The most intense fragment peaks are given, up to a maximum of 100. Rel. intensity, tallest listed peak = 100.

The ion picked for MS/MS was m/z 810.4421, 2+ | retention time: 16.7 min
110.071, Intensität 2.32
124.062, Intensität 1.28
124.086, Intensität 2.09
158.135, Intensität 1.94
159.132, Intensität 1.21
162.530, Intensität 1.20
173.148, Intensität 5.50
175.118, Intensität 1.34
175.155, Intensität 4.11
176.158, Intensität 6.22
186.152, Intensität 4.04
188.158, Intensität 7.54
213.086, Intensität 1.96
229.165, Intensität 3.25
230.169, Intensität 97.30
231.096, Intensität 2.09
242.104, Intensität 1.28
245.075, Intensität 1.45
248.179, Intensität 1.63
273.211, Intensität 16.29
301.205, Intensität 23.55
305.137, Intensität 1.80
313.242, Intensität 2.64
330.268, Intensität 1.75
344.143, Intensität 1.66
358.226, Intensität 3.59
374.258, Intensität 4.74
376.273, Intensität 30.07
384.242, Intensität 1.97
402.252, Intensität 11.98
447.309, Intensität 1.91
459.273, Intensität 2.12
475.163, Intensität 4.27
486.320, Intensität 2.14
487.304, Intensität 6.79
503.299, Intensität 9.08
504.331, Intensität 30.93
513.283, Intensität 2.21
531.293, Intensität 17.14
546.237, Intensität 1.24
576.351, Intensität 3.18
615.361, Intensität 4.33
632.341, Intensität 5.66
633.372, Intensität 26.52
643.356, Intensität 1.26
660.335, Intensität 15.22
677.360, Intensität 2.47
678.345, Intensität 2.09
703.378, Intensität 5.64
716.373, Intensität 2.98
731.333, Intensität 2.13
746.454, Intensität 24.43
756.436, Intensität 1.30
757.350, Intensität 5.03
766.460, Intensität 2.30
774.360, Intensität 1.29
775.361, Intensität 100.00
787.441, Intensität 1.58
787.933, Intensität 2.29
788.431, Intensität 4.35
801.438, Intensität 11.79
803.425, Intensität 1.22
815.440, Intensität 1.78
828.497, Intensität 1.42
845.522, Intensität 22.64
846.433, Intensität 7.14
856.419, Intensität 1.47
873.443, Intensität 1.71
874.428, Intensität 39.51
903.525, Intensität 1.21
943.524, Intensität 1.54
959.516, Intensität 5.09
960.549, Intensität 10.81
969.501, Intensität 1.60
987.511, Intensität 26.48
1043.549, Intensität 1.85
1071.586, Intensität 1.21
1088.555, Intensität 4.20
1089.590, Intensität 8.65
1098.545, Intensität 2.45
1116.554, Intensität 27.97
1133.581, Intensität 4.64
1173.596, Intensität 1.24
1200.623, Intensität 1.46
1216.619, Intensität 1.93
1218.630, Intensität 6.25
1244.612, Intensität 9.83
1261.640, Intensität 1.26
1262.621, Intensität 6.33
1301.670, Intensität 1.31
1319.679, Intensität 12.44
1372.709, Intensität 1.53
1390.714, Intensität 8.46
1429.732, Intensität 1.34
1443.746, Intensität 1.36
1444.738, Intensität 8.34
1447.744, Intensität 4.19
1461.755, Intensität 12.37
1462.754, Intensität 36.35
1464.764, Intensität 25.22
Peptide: [+229.1629]-ATEEDVLEQK[+229.1629]
Confidence in the match: 0.99
Calculated mass: 1618.8820 Da | Bonds covered: 9 of 9 | Residues the ladder does not order: none
Peak annotations: y1 376.273; y2 504.331; y3 633.372; y4 746.454; y5 845.522; y6 960.549; y7 1089.590; y8 1218.630; y9 1319.679; b1 301.205; b2 402.252; b3 531.293; b4 660.335; b5 775.361; b6 874.428; b7 987.511; b8 1116.554; b9 1244.612; y2-H2O 486.320; y2-NH3 487.304; y3-H2O 615.361; y5-NH3 828.497; y6-NH3 943.524; y7-H2O 1071.586; y8-H2O 1200.623; y9-H2O 1301.670; b2-H2O 384.242; b3-H2O 513.283; b5-H2O 757.350; b6-H2O 856.419; b7-H2O 969.501; b8-H2O 1098.545; a1 273.211; a2 374.258; a3 503.299; a4 632.341; a6 846.433; a7 959.516; a8 1088.555; a9 1216.619; prec-H2O^2 801.438; TE-H2O internal 213.086; TE internal 231.096; ED internal 245.075; EDV internal 344.143; TEED internal 475.163; cleaved tag 230.169

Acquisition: Protease: trypsin. For these spectra the fragmentation method was HCD.